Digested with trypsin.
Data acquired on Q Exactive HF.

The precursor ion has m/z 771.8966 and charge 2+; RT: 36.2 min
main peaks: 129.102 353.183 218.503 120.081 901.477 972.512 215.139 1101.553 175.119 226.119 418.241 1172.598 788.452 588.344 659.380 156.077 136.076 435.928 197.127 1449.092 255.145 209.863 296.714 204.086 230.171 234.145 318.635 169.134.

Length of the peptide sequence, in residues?
A total of 15 residues.

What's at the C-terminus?
Arginine, written R.

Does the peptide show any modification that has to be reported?
No, there is none to report.

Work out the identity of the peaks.
175.119,y_1+
215.139,a_2+
353.183,b_3-H2O+
418.241,y_4+
588.344,y_6+
659.380,y_7+
901.477,y_9+
972.512,y_10+
1101.553,y_11+
1172.598,y_12+

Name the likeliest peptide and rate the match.
ELQAEANQAGITAAR
ID confidence: near certain, 99%

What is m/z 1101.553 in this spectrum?
Identity of m/z 1101.553: y_11+ - the last 11 residues (EANQAGITAAR), charge 1+.

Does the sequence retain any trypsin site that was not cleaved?
Missed sites: 0.

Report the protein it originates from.
Class V myosin (ABL_07993, A0A100IQ89, Aspergillus niger), residues 1398 to 1412 (not unique: other genes encoding it, 9).

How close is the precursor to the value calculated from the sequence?
The m/z should be 771.8972 in theory, so the error is -0.7 ppm.